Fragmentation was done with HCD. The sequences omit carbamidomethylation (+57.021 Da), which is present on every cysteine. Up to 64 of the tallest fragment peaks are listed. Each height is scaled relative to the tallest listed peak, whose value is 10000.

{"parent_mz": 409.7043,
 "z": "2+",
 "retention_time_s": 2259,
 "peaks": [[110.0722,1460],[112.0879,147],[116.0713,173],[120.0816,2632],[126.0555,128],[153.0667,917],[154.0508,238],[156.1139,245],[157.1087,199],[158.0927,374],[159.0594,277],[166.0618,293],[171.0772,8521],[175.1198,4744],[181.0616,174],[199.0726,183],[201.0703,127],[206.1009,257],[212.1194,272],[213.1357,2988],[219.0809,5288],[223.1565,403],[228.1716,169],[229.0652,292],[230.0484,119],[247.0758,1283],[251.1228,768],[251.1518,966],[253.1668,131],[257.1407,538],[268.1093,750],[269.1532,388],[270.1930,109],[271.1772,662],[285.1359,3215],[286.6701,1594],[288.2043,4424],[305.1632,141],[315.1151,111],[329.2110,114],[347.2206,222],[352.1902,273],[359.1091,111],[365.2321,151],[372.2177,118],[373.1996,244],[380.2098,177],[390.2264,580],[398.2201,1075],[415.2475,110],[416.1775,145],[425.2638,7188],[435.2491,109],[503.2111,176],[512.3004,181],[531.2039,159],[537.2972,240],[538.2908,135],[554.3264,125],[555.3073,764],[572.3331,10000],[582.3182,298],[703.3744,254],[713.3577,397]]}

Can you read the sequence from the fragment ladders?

Taking the precursor at m/z 409.7043 with its charge of 2+, we get a neutral mass of 817.394 Da.

In the y series, reading runs from the C-terminus and begins at water plus a proton (19.018):
y1 175.1198: +156.1020 = R
y2 288.2043: +113.0845 = L/I
y3 425.2638: +137.0595 = H
y4 572.3331: +147.0693 = F
y5 703.3744: +131.0413 = M
From: last y ion; to: whole peptide (MH+); difference: 115.03 = D

b ions, from the N-terminus, starting at a proton (1.007):
b2 247.0758: +246.0685 = perhaps D + M (order unknown)
b4 531.2039: +284.1281 = perhaps F + H (order unknown)
Taking water and the last b ion from MH+ leaves 269.19 = perhaps L/I + R (order unknown)

So the match is DMFHLR, and its mass works out to 817.390 Da. These steps cannot tell L from I.

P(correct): 99%
Explained peaks: 110.07 is H immonium, 112.09 is R-NH3 immonium, 120.08 is F immonium, 157.11 is y1-H2O, 158.09 is y1-NH3, 175.12 is y1, 219.08 is a2, 223.16 is int HL-CO, 229.07 is b2-H2O, 247.08 is b2, 251.15 is int HL, 257.14 is int FH-CO, 270.19 is y2-H2O, 271.18 is y2-NH3, 285.14 is int FH, 286.67 is y4++, 288.20 is y2, 352.19 is y5++, 398.22 is int FHL, 416.18 is int MFH, 425.26 is y3, 503.21 is a4, 531.20 is b4, 554.33 is y4-H2O, 555.31 is y4-NH3, 572.33 is y4, 703.37 is y5